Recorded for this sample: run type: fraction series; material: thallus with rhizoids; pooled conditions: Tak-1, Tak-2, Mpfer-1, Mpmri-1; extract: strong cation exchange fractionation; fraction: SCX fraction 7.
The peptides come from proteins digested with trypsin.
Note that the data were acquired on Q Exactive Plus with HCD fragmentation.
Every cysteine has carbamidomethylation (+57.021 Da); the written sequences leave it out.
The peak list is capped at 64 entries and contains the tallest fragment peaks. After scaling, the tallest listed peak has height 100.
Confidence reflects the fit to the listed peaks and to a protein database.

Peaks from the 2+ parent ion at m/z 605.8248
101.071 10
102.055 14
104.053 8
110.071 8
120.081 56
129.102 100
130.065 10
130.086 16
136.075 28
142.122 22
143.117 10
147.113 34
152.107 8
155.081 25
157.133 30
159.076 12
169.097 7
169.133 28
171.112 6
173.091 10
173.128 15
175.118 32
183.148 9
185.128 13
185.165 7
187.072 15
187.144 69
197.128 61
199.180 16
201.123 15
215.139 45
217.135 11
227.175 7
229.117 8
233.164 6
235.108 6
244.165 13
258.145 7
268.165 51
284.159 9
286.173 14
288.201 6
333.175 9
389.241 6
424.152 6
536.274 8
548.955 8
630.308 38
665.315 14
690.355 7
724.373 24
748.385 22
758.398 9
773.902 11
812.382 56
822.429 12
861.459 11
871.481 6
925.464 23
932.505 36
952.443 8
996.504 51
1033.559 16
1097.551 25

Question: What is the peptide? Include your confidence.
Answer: {"ITAIFEM(+15.99)LEK": 0.99}

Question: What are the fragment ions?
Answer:
- 129.102: y1-18
- 187.144: a2
- 197.128: b2-18
- 120.081: immonium F
- 812.382: y6
- 268.165: b3-18
- 996.504: y8
- 215.139: b2
- 932.505: y8-64
- 147.113: y1
- 157.133: AI-28 internal
- 1097.551: y9
- 155.081: TA-18 internal
- 925.464: y7
- 748.385: y6-64
- 130.086: y1-17
- 1033.559: y9-64
- 286.173: b3
- 665.315: y5
- 102.055: immonium E
- 185.128: AI internal
- 173.091: TA internal
- 104.053: immonium M
- 536.274: y4
- 258.145: y2-18
- 389.241: y3
- 424.152: FEM(+15.99) internal

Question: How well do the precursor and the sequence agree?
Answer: Taking 605.8230 as the calculated m/z, the error equals +2.9 ppm.

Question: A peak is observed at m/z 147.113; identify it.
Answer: The ion y1 gives the peak at m/z 147.113; it corresponds to the last residue (K), charge 1+.

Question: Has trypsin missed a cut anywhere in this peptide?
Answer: Missed cleavages: none.

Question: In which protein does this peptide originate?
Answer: histone deacetylase (AXG93_4193s1210, A0A176W531), residues 373 to 382; it is shared, with other genes numbering 1.